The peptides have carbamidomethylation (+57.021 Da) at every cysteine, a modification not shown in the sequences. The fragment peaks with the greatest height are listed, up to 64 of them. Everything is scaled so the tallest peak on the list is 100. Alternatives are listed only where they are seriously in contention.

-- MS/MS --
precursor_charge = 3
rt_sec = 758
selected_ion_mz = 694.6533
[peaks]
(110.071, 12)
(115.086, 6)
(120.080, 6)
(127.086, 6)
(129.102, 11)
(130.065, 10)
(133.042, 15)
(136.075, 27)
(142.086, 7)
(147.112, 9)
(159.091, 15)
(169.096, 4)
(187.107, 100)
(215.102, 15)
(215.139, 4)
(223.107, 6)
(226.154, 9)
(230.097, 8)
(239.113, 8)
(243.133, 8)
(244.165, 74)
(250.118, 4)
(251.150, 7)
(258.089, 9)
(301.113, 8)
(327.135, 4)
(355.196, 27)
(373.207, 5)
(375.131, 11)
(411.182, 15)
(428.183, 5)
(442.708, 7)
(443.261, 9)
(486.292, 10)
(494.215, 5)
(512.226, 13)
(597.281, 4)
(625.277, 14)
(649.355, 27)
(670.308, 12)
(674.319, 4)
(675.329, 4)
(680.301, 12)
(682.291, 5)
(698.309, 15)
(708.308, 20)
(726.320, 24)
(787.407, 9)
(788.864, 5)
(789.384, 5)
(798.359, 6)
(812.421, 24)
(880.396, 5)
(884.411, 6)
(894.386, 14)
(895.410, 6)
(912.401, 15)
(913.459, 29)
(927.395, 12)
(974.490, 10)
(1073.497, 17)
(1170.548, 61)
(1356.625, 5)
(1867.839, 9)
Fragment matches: 147.112 -> y1 +K | 244.165 -> y2 +P | 373.207 -> y3 +E | 187.107 -> y3(2+) | 486.292 -> y4 +L | 649.355 -> y5 +Y | 812.421 -> y6 +Y | 913.459 -> y7 +T | 1073.497 -> y8 +C | 1170.548 -> y9 +P | 1356.625 -> y10 +W | 1867.839 -> y14 | 215.102 -> b2 +DV | 375.131 -> b3 +C | 625.277 -> b5 +IH | 726.320 -> b6 +T | 912.401 -> b7 +W | 129.102 -> y1-18 | 226.154 -> y2-18 | 355.196 -> y3-18 | 670.308 -> y10-17(2+) | 788.864 -> y12-18(2+) | 708.308 -> b6-18 | 894.386 -> b7-18 | 597.281 -> a5 | 884.411 -> a7 | 215.139 -> LE-28 internal | 230.097 -> PC-28 internal | 239.113 -> HT internal | 243.133 -> LE internal | 251.150 -> IH internal | 258.089 -> PC internal | 327.135 -> YY internal | 411.182 -> CIH internal | 428.183 -> TYY internal | 512.226 -> CIHT internal | 110.071 -> Imm-H | 133.042 -> Imm-C(cam) | 136.075 -> Imm-Y | 159.091 -> Imm-W
Interpretation: DVCIHTWPCTYYLEPK [almost certain]
Modified residues: only the fixed ones; Calculated mass: 2080.9387 Da; Precursor error: -0.3 ppm; Matched intensity: 81%

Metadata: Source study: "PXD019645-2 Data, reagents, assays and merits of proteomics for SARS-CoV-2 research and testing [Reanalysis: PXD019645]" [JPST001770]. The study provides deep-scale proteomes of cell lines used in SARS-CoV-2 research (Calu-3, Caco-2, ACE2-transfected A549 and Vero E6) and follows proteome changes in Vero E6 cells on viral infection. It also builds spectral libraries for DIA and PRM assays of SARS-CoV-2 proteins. Enzyme used for proteolysis: trypsin. MS/MS acquired on Orbitrap Fusion Lumos.